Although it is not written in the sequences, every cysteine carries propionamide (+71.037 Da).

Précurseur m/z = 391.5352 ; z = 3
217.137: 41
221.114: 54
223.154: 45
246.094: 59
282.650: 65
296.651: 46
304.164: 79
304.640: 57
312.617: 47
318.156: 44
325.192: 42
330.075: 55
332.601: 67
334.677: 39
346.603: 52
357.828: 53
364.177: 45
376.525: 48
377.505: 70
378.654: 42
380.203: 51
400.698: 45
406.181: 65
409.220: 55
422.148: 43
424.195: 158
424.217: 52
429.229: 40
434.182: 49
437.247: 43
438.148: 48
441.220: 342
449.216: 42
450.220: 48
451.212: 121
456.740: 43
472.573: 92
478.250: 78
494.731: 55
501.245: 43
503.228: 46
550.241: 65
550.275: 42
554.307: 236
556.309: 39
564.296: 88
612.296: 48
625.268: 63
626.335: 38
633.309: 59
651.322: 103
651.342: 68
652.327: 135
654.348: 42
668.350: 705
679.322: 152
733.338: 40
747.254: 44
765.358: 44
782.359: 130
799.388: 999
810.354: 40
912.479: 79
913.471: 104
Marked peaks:
* 304.164 = y2
* 441.220 = y3
* 221.114 = y3++
* 554.307 = y4
* 668.350 = y5
* 334.677 = y5++
* 799.388 = y6
* 912.479 = y7
* 456.740 = y7++
* 424.195 = y3-NH3
* 651.322 = y5-NH3
* 782.359 = y6-NH3
ID: YPIMNLHER - 99%
Formula: C52H81N15O14S
Monoisotopic mass: 1171.5808 Da
Error: +2.5 ppm
Explained intensity: 50%
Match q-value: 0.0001
From protein: Ethanolamine-phosphate cytidylyltransferase (PCYT2, Q99447)
Position in protein: 263-271
Protein's organism: Homo sapiens
Termini: one end was not made by the enzyme
Order not shown by the fragments: Y1-P2, E8-R9

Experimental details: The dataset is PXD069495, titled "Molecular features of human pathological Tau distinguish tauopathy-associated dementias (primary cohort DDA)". The biological source of the sample is Homo sapiens. Experimental condition: material: cerebral cortex; clinical group: Alzheimer disease; extract: sarkosyl-insoluble fraction. enzyme=trypsin. Instrument of acquisition: timsTOF Pro.